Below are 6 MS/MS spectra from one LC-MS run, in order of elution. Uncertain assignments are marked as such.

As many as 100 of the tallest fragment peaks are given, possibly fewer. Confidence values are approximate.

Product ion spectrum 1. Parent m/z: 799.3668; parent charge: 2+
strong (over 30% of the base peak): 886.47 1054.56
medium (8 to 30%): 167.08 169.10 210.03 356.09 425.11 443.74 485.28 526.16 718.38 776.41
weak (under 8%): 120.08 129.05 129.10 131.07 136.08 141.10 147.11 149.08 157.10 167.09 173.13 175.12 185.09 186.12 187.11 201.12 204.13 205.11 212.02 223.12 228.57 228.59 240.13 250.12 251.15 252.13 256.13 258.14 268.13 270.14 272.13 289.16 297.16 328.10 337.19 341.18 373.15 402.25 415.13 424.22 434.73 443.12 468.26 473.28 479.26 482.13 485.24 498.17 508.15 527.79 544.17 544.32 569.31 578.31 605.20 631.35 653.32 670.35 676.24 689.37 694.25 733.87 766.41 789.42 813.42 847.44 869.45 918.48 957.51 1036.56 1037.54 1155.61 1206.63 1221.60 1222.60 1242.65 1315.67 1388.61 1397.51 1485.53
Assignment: C[Pyro-carbamidomethyl]DPSTPAPASSAALNR
Probability correct: 0.75
Ions assigned: 141.10 = int(PA-CO); 157.10 = int(PS-CO); 167.08 = int(PS-H2O); 169.10 = int(PA); 175.12 = y(1)+; 185.09 = int(PS); 240.13 = int(APA); 252.13 = int(TPA-H2O); 256.13 = int(PAS); 270.14 = int(TPA); 272.13 = y(2)-NH3+; 289.16 = y(2)+; 328.10 = a(3)+; 337.19 = int(PAPA); 356.09 = b(3)+; 402.25 = y(3)+; 415.13 = a(4)+; 424.22 = int(PAPAS); 425.11 = b(4)-H2O+; 434.73 = y(9)-H2O++; 443.12 = b(4)+; 443.74 = y(9)++; 473.28 = y(4)+; 479.26 = y(10)++; 485.24 = int(PASSAA); 526.16 = b(5)-H2O+; 527.79 = y(11)++; 544.17 = b(5)+; 544.32 = y(5)+; 569.31 = y(12)-H2O++; 578.31 = y(12)++; 631.35 = y(6)+; 670.35 = y(14)++; 694.25 = b(7)-H2O+; 718.38 = y(7)+; 789.42 = y(8)+; 869.45 = y(9)-NH3+; 886.47 = y(9)+; 957.51 = y(10)+; 1036.56 = y(11)-H2O+; 1037.54 = y(11)-NH3+; 1054.56 = y(11)+; 1155.61 = y(12)+; 1242.65 = y(13)+

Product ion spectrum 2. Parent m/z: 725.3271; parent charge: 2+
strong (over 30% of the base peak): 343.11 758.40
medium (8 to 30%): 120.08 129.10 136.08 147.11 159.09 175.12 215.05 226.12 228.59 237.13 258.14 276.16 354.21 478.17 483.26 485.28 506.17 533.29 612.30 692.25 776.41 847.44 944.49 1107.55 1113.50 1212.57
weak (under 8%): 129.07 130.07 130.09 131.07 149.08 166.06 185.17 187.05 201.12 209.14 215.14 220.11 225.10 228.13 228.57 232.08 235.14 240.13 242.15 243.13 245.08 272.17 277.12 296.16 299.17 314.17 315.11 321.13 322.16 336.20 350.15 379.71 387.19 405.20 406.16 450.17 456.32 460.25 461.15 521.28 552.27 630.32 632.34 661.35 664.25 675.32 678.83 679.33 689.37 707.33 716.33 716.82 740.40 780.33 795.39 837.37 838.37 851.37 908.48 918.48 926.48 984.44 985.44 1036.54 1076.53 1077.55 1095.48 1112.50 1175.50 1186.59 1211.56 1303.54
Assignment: C[Pyro-carbamidomethyl]AQYWPQKEEK
Probability correct: 0.75
Ions assigned: 129.10 = y(1)-H2O+; 130.09 = y(1)-NH3+; 136.08 = immonium Y; 147.11 = y(1)+; 159.09 = immonium W; 187.05 = a(2)+; 215.05 = b(2)+; 226.12 = int(PQ); 258.14 = y(2)-H2O+; 276.16 = y(2)+; 315.11 = a(3)+; 322.16 = int(YW-CO); 343.11 = b(3)+; 350.15 = int(YW); 354.21 = int(PQK); 379.71 = y(6)++; 387.19 = y(3)-H2O+; 405.20 = y(3)+; 478.17 = a(4)+; 483.26 = int(PQKE); 506.17 = b(4)+; 533.29 = y(4)+; 612.30 = int(PQKEE); 661.35 = y(5)+; 664.25 = a(5)+; 692.25 = b(5)+; 716.33 = precursor-H2O++; 716.82 = precursor-NH3++; 740.40 = y(6)-H2O+; 758.40 = y(6)+; 926.48 = y(7)-H2O+; 944.49 = y(7)+; 1107.55 = y(8)+; 1303.54 = b(10)+

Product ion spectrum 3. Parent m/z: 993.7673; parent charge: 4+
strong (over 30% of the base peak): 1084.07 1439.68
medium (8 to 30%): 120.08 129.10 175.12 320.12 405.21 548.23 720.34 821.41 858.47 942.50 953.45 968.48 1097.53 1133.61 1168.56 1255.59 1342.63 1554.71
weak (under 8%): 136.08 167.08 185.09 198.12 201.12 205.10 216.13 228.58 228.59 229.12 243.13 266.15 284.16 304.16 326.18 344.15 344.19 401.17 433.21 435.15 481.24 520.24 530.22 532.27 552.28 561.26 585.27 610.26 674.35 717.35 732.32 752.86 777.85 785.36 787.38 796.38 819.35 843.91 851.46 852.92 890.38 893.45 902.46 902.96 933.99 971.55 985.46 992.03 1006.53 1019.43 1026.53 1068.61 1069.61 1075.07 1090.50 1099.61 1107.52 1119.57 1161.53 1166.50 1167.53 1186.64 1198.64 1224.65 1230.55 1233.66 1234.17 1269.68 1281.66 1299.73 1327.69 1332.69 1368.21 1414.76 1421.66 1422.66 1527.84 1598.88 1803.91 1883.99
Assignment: AGSKPPSC[Carbamidomethyl]PAPGPTGAASIVPSVPGMALDLSQIPTKELDR picked at isotope +2
Probability correct: 0.99
Ions assigned: 175.12 = y(1)+; 266.15 = int(PAP); 284.16 = int(VPS); 304.16 = b(7)-H2O++; 326.18 = b(4)-H2O+; 344.19 = b(4)+; 481.24 = int(PGPTGA); 532.27 = y(4)+; 585.27 = int(PGMALD); 610.26 = int(PPSC[Carbamidomethyl]PA); 717.35 = b(16)++; 752.86 = b(17)++; 785.36 = b(8)+; 787.38 = b(18)-H2O++; 796.38 = b(18)++; 843.91 = b(19)-H2O++; 852.92 = b(19)++; 858.47 = y(7)+; 893.45 = b(20)-H2O++; 902.46 = b(20)++; 902.96 = b(20)++ iso1; 933.99 = y(17)-NH3++; 942.50 = y(17)++; 953.45 = b(10)+; 971.55 = y(8)+; 992.03 = y(18)++; 1006.53 = y(30)+++; 1075.07 = y(20)-H2O++; 1084.07 = y(20)++; 1090.50 = b(12)-NH3+; 1099.61 = y(9)+; 1107.52 = b(12)+; 1133.61 = y(21)++; 1186.64 = y(10)+; 1233.66 = y(23)++; 1234.17 = y(23)++ iso1; 1299.73 = y(11)+; 1414.76 = y(12)+; 1527.84 = y(13)+; 1598.88 = y(14)+; 1803.91 = b(20)+; 1883.99 = y(17)+

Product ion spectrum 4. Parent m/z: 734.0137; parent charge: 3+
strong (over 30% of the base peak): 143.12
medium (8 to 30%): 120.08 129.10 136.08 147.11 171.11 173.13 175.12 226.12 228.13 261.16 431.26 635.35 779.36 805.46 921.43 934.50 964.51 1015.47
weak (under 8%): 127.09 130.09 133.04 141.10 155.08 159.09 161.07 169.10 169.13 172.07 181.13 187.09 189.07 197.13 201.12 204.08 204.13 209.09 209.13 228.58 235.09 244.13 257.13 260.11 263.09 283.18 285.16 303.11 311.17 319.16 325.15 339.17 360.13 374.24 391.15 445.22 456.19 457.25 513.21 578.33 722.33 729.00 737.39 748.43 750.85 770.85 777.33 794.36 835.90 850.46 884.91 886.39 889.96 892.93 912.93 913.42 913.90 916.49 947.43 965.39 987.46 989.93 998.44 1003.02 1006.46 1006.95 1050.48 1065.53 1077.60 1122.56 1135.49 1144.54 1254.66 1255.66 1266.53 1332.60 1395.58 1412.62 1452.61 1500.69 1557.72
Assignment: unidentified

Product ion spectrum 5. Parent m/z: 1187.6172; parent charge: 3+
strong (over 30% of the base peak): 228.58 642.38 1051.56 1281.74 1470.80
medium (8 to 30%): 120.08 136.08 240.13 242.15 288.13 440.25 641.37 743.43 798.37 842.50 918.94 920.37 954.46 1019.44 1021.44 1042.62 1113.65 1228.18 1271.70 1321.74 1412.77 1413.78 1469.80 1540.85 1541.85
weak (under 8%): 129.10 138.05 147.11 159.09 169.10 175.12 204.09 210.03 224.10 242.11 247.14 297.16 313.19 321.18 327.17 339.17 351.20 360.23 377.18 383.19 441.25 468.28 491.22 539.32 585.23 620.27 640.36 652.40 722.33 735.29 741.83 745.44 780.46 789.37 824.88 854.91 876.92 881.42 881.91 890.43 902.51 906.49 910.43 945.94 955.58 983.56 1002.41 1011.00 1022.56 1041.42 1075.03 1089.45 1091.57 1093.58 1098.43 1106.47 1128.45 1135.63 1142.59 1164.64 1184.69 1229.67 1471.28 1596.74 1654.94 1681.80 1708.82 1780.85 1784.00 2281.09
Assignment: unknown

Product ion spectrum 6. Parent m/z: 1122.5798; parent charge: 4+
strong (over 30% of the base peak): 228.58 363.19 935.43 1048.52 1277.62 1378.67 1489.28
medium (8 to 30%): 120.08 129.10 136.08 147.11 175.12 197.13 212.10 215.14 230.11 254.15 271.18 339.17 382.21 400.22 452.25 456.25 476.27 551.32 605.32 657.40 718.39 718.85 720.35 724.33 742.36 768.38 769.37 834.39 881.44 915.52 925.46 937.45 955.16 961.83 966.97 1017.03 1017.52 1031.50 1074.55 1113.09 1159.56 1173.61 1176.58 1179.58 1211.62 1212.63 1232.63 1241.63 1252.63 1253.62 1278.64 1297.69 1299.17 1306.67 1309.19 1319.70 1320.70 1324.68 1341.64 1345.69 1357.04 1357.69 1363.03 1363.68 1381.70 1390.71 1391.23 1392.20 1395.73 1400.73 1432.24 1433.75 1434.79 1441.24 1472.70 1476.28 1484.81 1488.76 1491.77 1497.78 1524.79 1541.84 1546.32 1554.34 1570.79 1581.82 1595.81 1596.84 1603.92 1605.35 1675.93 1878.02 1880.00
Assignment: LGTQPYFFNKQPTELDALVFGHLYTILTTQLTNDELSEK picked at isotope +2
Probability correct: 0.98
Ions assigned: 120.08 = immonium F; 129.10 = y(1)-H2O+; 136.08 = immonium Y; 147.11 = y(1)+; 197.13 = int(TI-H2O); 212.10 = int(TQ-H2O); 215.14 = int(TI); 230.11 = int(TQ); 254.15 = b(3)-H2O+; 363.19 = y(3)+; 382.21 = b(4)-H2O+; 400.22 = b(4)+; 476.27 = y(4)+; 605.32 = y(5)+; 720.35 = y(6)+; 834.39 = y(7)+; 935.43 = y(8)+; 937.45 = b(8)-NH3+; 966.97 = b(17)-H2O++; 1031.50 = y(9)-NH3+; 1048.52 = y(9)+; 1159.56 = y(10)-NH3+; 1176.58 = y(10)+; 1179.58 = b(10)-NH3+; 1211.62 = y(21)++; 1252.63 = b(22)++; 1277.62 = y(11)+; 1306.67 = b(11)-H2O+; 1309.19 = b(23)++; 1324.68 = b(11)+; 1378.67 = y(12)+; 1381.70 = b(24)-H2O++; 1390.71 = b(24)++; 1432.24 = b(25)-H2O++; 1441.24 = b(25)++; 1488.76 = b(26)-H2O++; 1489.28 = b(26)-NH3++; 1491.77 = y(13)+; 1497.78 = b(26)++; 1554.34 = b(27)++; 1595.81 = b(28)-H2O++

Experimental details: Sample origin: Homo sapiens. Recorded for this sample: material: stress granule immunoprecipitate; genotype: FUS P525L; treatment: anti-GFP pull-down (GFP-G3BP1); stress: sodium arsenite 0.5 mM. Proteins were digested with trypsin. Instrument used: Orbitrap Exploris 480. Fragmentation used: HCD.